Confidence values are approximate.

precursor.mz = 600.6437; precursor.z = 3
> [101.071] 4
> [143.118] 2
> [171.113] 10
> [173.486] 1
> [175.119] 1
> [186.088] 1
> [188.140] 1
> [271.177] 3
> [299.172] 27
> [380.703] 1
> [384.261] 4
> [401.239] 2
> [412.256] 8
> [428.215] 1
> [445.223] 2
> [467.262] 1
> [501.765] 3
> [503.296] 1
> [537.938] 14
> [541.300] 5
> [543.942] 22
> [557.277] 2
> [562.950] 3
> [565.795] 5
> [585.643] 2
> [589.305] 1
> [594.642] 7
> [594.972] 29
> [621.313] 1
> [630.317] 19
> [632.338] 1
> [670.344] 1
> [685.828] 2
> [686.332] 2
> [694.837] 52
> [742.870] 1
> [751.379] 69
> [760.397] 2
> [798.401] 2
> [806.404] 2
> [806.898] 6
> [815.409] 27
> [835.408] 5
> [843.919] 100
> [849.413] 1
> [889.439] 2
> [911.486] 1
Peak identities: 101.071 Imm-Q; 143.118 a2; 171.113 b2; 175.119 y1; 186.088 int GQ; 271.177 a3; 299.172 b3; 380.703 y6^2+; 384.261 a4; 412.256 b4; 428.215 int GQLE; 445.223 y7^2+; 501.765 y8^2+; 503.296 y4; 541.300 b5; 543.942 y13^3+; 557.277 y9-NH3^2+; 562.950 y14^3+; 565.795 y9^2+; 594.642 p-H2O^3+; 594.972 p-NH3^3+; 621.313 y10-H2O^2+; 630.317 y10^2+; 632.338 y5; 670.344 b6; 685.828 y11-H2O^2+; 686.332 y11-H2O^2+ iso1; 694.837 y11^2+; 742.870 y12-NH3^2+; 751.379 y12^2+; 760.397 y6; 798.401 b7; 806.404 y13-H2O^2+; 806.898 y13-NH3^2+; 815.409 y13^2+; 835.408 y14-NH3^2+; 843.919 y14^2+; 889.439 y7; 911.486 b8
Top candidate: IGQLEEQLEQEAKER
Est. probability: 0.99
Mods: none
Bond coverage: 12 of 14
Neutral mass: 1798.909 Da
Order not shown by the fragments: A12-E14

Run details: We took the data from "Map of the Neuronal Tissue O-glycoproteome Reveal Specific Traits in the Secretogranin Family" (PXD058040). This sample is of Homo sapiens origin. Experimental condition: strain: SH-SY5Y; material: conditioned culture medium (secretome); genotype: wild type; medium: serum-free RPMI. The digestion used trypsin. Run on Orbitrap Fusion, fragmented with HCD.